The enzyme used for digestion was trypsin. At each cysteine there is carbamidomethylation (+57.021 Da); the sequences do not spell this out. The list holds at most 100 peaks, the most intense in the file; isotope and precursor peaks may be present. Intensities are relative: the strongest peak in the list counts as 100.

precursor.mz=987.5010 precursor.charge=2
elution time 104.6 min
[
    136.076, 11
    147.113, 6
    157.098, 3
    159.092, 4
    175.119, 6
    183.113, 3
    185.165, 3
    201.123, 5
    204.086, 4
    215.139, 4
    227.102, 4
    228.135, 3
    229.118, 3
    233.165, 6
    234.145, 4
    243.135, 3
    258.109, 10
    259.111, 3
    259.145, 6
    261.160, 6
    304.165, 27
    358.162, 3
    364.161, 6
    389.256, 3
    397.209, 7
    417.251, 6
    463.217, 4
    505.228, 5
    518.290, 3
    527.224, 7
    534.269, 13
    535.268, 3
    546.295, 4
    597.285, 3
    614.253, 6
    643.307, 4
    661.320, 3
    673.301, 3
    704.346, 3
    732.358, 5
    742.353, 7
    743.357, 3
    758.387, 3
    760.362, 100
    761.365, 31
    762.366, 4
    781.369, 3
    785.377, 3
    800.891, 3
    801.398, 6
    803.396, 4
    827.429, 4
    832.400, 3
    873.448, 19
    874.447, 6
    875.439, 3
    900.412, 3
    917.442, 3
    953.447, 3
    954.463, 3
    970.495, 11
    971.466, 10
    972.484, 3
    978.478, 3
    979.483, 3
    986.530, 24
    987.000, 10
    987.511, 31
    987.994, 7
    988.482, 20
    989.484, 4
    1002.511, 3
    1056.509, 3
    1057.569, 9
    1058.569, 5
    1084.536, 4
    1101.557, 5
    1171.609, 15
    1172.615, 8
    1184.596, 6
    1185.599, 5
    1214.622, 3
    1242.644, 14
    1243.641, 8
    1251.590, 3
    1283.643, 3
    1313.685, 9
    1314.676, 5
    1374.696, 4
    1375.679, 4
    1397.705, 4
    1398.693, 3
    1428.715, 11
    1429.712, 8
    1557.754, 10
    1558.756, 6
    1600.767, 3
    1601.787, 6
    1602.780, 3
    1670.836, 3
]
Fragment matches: 147.113 (y1 +K) | 234.145 (y2 +S) | 397.209 (y3 +Y) | 534.269 (y4 +H) | 760.362 (y6 +PE) | 873.448 (y7 +I) | 1057.569 (y9 +AL) | 1171.609 (y10 +N) | 1242.644 (y11 +A) | 1313.685 (y12 +A) | 1428.715 (y13 +D) | 1557.754 (y14 +E) | 1670.836 (y15 +L) | 157.098 (b2 +GV) | 304.165 (b3 +F) | 417.251 (b4 +L) | 546.295 (b5 +E) | 661.320 (b6 +D) | 732.358 (b7 +A) | 803.396 (b8 +A) | 917.442 (b9 +N) | 1101.557 (b11 +AL) | 742.353 (y6-H2O) | 643.307 (b6-H2O) | 785.377 (b8-H2O) | 900.412 (b9-NH3) | 1084.536 (b11-NH3) | 389.256 (a4) | 215.139 (int(LE-CO)) | 227.102 (int(PE)) | 233.165 (int(FL-CO)) | 243.135 (int(LE)) | 258.109 (int(DAA)) | 261.160 (int(FL)) | 358.162 (int(LED)) | 364.161 (int(PEH)) | 505.228 (int(FLED)) | 527.224 (int(PEHY)) | 136.076 (immonium Y) | 259.111 (int(DAA) isotope) | 535.268 (y4 isotope) | 743.357 (y6-H2O isotope) | 761.365 (y6 isotope) | 762.366 (y6 2nd isotope) | 874.447 (y7 isotope) | 1058.569 (y9 isotope) | 1172.615 (y10 isotope) | 1243.641 (y11 isotope) | 1429.712 (y13 isotope) | 1558.756 (y14 isotope)
Plausible peptides: {"GVFLEDAANALIPEHYSK": "99%"}
Modifications: none; Theoretical neutral mass: 1972.9894 Da; Bond coverage: 14 of 17